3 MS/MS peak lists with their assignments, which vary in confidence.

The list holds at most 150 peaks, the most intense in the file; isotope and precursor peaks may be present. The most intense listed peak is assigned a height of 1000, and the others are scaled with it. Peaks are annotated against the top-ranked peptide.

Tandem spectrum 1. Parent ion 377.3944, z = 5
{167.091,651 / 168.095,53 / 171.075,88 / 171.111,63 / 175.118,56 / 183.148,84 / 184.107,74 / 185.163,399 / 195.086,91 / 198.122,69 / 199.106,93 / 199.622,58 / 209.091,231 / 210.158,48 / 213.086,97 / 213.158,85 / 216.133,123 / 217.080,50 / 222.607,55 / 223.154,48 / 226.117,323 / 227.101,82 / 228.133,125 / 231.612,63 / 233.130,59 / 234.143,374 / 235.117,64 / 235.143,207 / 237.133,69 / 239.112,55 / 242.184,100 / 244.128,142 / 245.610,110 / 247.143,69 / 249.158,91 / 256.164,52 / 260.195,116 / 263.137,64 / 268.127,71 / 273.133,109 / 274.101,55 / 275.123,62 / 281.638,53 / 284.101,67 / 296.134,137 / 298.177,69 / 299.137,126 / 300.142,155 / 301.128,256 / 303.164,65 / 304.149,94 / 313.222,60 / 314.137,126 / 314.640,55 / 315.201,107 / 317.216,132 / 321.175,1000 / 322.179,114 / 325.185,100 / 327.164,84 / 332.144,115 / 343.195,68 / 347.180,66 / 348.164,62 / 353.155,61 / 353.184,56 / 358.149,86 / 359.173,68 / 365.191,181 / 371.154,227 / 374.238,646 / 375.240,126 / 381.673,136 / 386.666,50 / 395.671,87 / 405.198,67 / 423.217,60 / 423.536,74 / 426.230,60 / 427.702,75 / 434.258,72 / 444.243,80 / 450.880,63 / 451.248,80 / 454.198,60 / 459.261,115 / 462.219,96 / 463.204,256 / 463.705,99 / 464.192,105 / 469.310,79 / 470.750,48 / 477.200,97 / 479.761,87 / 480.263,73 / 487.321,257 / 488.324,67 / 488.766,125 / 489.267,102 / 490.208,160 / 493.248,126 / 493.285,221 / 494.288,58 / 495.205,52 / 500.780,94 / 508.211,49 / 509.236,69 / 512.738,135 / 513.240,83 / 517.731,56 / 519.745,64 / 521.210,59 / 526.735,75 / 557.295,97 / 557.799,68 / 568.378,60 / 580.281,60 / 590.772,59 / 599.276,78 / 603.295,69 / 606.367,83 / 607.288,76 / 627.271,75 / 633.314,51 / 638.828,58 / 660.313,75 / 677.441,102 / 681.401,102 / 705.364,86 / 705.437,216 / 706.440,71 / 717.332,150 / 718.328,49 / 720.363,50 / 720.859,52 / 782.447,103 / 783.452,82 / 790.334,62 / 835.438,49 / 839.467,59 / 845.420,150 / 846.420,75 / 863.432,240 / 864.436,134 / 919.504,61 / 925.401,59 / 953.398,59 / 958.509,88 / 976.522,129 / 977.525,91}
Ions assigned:
260.195,y2
317.216,y3
374.238,y4
487.321,y5
681.401,y7
782.447,y8
976.522,y9
488.766,y9^2+
557.295,y10^2+
638.828,y11^2+
720.363,y12^2+
217.080,b2
444.243,b4
242.184,y2-H2O
958.509,y9-H2O
479.761,y9-H2O^2+
327.164,b3-H2O
426.230,b4-H2O
375.240,y4 isotope
480.263,y9-H2O^2+ isotope
488.324,y5 isotope
489.267,y9^2+ isotope
557.799,y10^2+ isotope
720.859,y12^2+ isotope
783.452,y8 isotope
977.525,y9 isotope
Best candidate: TDKVYYHH[Carbamidomethyl]TGHIGGIK
Estimated confidence: 70%
Alternatives: none of these (prob. 30%)

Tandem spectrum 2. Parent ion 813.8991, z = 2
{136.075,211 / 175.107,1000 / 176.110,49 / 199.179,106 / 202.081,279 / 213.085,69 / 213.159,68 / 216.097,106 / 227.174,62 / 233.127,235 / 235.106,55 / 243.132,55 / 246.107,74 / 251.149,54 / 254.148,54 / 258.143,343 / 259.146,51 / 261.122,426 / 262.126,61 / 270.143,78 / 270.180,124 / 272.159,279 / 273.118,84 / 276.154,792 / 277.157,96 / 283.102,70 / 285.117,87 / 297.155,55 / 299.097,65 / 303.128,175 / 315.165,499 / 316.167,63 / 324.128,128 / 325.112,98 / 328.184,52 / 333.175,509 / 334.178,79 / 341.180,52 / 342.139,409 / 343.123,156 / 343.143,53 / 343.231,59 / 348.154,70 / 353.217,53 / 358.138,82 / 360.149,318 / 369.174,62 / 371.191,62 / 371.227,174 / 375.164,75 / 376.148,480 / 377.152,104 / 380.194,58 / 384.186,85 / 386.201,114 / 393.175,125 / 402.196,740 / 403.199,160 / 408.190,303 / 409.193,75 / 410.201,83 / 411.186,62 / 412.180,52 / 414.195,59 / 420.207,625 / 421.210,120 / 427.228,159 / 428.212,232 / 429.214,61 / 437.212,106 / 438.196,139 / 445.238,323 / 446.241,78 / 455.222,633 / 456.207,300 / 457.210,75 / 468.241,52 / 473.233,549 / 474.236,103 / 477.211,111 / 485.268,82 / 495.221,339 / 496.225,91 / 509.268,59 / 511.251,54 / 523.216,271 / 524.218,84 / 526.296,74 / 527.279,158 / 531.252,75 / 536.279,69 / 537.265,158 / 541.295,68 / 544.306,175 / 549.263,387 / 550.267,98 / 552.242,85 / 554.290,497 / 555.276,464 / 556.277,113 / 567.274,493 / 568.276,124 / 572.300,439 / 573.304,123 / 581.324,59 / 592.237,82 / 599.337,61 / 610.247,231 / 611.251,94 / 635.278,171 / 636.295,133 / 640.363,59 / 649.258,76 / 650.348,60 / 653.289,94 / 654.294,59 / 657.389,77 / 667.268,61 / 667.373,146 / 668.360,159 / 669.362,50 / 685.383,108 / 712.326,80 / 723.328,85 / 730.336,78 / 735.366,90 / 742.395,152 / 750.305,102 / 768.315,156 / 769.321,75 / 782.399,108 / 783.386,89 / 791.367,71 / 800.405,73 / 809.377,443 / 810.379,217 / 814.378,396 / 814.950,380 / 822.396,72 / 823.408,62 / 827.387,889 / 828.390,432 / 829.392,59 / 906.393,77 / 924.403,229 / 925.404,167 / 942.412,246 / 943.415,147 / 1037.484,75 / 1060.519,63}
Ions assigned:
175.107,y1
276.154,y2
333.175,y3
420.207,y4
567.274,y5
730.336,y6
827.387,y7
414.195,y7^2+
942.412,y8
202.081,b2
303.128,b3
360.149,b4
473.233,b5
572.300,b6
685.383,b7
800.405,b8
1060.519,b10
258.143,y2-H2O
315.165,y3-H2O
402.196,y4-H2O
549.263,y5-H2O
712.326,y6-H2O
809.377,y7-H2O
924.403,y8-H2O
1037.484,y9-H2O
285.117,b3-H2O
342.139,b4-H2O
343.123,b4-NH3
455.222,b5-H2O
456.207,b5-NH3
554.290,b6-H2O
555.276,b6-NH3
667.373,b7-H2O
668.360,b7-NH3
782.399,b8-H2O
783.386,b8-NH3
445.238,a5
544.306,a6
657.389,a7
213.085,internal-DP
213.159,internal-LV
216.097,internal-NT
233.127,internal-PY-CO
235.106,internal-FS
246.107,internal-SGT
254.148,internal-TGL-H2O
261.122,internal-PY
270.180,internal-GLV
272.159,internal-TGL
273.118,internal-NTG
328.184,internal-VID
371.227,internal-TGLV
376.148,internal-DPY
386.201,internal-NTGL
393.175,internal-FSGT
408.190,internal-PYF
495.221,internal-PYFS
523.216,internal-DPYF
552.242,internal-PYFSG
653.289,internal-PYFSGT
136.075,immonium Y
176.110,y1 isotope
259.146,y2-H2O isotope
262.126,internal-PY isotope
277.157,y2 isotope
316.167,y3-H2O isotope
334.178,y3 isotope
343.143,b4-H2O isotope
377.152,internal-DPY isotope
403.199,y4-H2O isotope
409.193,internal-PYF isotope
421.210,y4 isotope
446.241,a5 isotope
457.210,b5-NH3 isotope
474.236,b5 isotope
496.225,internal-PYFS isotope
524.218,internal-DPYF isotope
550.267,y5-H2O isotope
556.277,b6-NH3 isotope
568.276,y5 isotope
573.304,b6 isotope
654.294,internal-PYFSGT isotope
669.362,b7-NH3 isotope
810.379,y7-H2O isotope
828.390,y7 isotope
829.392,y7 2nd isotope
925.404,y8-H2O isotope
943.415,y8 isotope
Best candidate: SNTGLVIDPYFSGTK[Formyl]
Estimated confidence: 90%

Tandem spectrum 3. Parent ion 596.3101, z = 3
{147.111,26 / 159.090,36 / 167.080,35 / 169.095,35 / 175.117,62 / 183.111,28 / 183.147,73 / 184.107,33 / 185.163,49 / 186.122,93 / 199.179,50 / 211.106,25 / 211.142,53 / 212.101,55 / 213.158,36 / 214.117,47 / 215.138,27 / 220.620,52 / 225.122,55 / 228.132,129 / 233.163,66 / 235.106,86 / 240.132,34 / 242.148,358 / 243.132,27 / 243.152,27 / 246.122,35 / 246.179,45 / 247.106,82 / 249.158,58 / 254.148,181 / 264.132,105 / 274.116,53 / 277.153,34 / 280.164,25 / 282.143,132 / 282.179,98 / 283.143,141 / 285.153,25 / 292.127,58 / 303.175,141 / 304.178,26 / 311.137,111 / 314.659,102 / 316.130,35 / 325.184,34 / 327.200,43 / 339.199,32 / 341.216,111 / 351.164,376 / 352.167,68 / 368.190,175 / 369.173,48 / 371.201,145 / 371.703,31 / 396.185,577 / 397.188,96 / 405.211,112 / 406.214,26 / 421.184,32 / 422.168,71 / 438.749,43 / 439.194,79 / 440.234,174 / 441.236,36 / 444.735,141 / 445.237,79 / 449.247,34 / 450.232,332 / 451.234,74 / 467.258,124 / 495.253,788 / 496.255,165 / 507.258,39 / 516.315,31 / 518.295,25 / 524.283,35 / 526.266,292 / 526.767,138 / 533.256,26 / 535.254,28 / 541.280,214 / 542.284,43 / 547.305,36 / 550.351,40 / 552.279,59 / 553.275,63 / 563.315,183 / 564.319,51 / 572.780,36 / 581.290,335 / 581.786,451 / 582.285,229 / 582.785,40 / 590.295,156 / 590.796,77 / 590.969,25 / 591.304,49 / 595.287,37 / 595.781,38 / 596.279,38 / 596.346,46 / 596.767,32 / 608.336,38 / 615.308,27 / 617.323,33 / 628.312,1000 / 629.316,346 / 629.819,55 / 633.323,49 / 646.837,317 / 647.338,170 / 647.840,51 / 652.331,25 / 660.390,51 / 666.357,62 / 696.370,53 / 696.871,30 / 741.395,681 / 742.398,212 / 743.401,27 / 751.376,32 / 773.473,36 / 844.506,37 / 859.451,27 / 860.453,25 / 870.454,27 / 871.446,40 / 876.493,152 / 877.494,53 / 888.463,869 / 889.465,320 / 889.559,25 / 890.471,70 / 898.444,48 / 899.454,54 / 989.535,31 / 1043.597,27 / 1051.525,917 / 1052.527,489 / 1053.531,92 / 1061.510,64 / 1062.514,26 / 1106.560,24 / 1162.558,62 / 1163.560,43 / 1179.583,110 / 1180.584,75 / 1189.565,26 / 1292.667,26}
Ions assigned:
175.117,y1
303.175,y3
440.234,y4
220.620,y4^2+
541.280,y5
628.312,y6
314.659,y6^2+
741.395,y7
371.201,y7^2+
888.463,y8
444.735,y8^2+
1051.525,y9
526.266,y9^2+
1179.583,y10
590.295,y10^2+
1292.667,y11
646.837,y11^2+
696.370,y12^2+
282.143,b3
396.185,b4
495.253,b5
608.336,b6
899.454,b8
870.454,y8-H2O
1162.558,y10-NH3
581.290,y10-H2O^2+
581.786,y10-NH3^2+
264.132,b3-H2O
254.148,a3
368.190,a4
467.258,a5
185.163,internal-VL-CO
186.122,internal-NV-CO
213.158,internal-VL
214.117,internal-NV
228.132,internal-LN
242.148,internal-LQ
283.143,internal-YF-CO
285.153,internal-GLN
292.127,internal-QY
311.137,internal-YF
327.200,internal-LNV
341.216,internal-VLQ
405.211,internal-LQY
439.194,internal-QYF
552.279,internal-LQYF
243.152,internal-LQ isotope
304.178,y3 isotope
371.703,y7^2+ isotope
397.188,b4 isotope
406.214,internal-LQY isotope
441.236,y4 isotope
445.237,y8^2+ isotope
496.255,b5 isotope
526.767,y9^2+ isotope
542.284,y5 isotope
582.285,y10-NH3^2+ isotope
582.785,y10-NH3^2+ 2nd isotope
590.796,y10^2+ isotope
629.316,y6 isotope
647.338,y11^2+ isotope
647.840,y11^2+ 2nd isotope
696.871,y12^2+ isotope
742.398,y7 isotope
743.401,y7 2nd isotope
889.465,y8 isotope
890.471,y8 2nd isotope
1052.527,y9 isotope
1053.531,y9 2nd isotope
1163.560,y10-NH3 isotope
1180.584,y10 isotope
Best candidate: [Glu->pyro-Glu]-EGLNVLQYFISTHGAR
Estimated confidence: 75%
Alternatives: none of these (prob. 25%)

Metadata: The peptides come from proteins digested with trypsin. Peptides were fragmented with HCD and the spectra were recorded on Orbitrap Fusion Lumos.